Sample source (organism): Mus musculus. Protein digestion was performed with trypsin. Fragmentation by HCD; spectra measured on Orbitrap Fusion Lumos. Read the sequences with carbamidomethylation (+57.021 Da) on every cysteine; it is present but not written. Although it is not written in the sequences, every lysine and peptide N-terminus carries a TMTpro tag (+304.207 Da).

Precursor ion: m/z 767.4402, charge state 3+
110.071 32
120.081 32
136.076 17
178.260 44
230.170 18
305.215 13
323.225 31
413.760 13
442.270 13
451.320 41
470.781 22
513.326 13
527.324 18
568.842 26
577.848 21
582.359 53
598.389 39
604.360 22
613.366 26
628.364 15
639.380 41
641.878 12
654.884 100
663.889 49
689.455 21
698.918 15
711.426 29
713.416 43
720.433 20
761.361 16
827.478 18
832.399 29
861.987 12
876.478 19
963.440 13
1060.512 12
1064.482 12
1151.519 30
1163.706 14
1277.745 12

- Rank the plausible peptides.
  RFITLIDNFYDFK, 99%

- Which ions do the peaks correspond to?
  120.081 is imm. F, 136.076 is imm. Y, 305.215 is tag ion, 451.320 is y1, 582.359 is b7(2+), 598.389 is y2, 639.380 is b8(2+), 713.416 is y3, 876.478 is y4, 1163.706 is b7, 1277.745 is b8

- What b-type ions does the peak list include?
  b7 and b8.

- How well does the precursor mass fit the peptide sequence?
  Against the calculated m/z of 767.4360, the error is +5.5 ppm.